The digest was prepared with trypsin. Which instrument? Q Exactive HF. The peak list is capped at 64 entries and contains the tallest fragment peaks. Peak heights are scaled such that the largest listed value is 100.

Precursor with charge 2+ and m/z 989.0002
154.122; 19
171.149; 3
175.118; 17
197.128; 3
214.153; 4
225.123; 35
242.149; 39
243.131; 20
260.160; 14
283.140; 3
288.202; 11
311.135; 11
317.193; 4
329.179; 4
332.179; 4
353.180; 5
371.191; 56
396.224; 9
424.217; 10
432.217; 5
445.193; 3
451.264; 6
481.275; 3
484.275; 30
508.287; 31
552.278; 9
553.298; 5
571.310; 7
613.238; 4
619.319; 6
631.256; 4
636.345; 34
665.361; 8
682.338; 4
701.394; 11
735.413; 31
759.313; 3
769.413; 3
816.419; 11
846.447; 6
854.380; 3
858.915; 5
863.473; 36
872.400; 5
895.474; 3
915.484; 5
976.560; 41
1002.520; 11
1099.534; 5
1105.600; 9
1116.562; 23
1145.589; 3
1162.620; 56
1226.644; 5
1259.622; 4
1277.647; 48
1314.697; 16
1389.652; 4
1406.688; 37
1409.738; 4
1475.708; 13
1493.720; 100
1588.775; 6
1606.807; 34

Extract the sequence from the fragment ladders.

The uncharged mass of the precursor at m/z 989.0002 (2+) is 1975.986 Da.

y ladder, read from the C-terminal end, beginning with water plus a proton (19.018):
y1 175.118: +156.100 = R
y2 288.202: +113.084 = L/I
y3 451.264: +163.062 = Y
y4 508.287: +57.023 = G
y5 636.345: +128.058 = Q
y6 735.413: +99.068 = V
y7 863.473: +128.060 = Q
y8 976.560: +113.087 = L/I
y9 1105.600: +129.040 = E
y10 1162.620: +57.020 = G
y11 1277.647: +115.027 = D
y12 1406.688: +129.041 = E
y13 1493.720: +87.032 = S
y14 1606.807: +113.087 = L/I
MH+ - last y ion: 370.19 = a gap (residues unknown)

With a proton (1.007) as the starting point, the b ladder from the N-terminus reads:
b2 243.131: +242.124 = a gap that may be E + L/I, or K + N (this step gives no order)
b3 371.191: +128.060 = Q
b4 484.275: +113.084 = L/I
b5 571.310: +87.035 = S
b? 872.400: +301.090 = a gap that may be D + W (this step gives no order)

From these steps alone: [242.124 Da]QLSEDGELQVQGYLR. Read L as L or I.

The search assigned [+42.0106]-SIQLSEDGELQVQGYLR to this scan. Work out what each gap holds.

- [+42.0106]-SI: calculated 242.127, observed 242.124
The whole peptide comes to 1975.985 Da, against 1975.986 measured.

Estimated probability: 0.99
Labelled peaks: 175.118 y1 +R | 288.202 y2 +L | 451.264 y3 +Y | 508.287 y4 +G | 636.345 y5 +Q | 735.413 y6 +V | 863.473 y7 +Q | 976.560 y8 +L | 1105.600 y9 +E | 553.298 y9 2+ | 1162.620 y10 +G | 1277.647 y11 +D | 1406.688 y12 +E | 1493.720 y13 +S | 1606.807 y14 +L | 243.131 b2 +[+42.0106]-SI | 371.191 b3 +Q | 484.275 b4 +L | 571.310 b5 +S | 872.400 b8 +EDG | 619.319 y5-NH3 | 846.447 y7-NH3 | 1145.589 y10-NH3 | 1389.652 y12-NH3 | 1475.708 y13-H2O | 225.123 b2-H2O | 353.180 b3-H2O | 682.338 b6-H2O | 854.380 b8-H2O | 214.153 IQ-CO internal | 242.149 IQ internal | 329.179 QLS internal | 445.193 LSED internal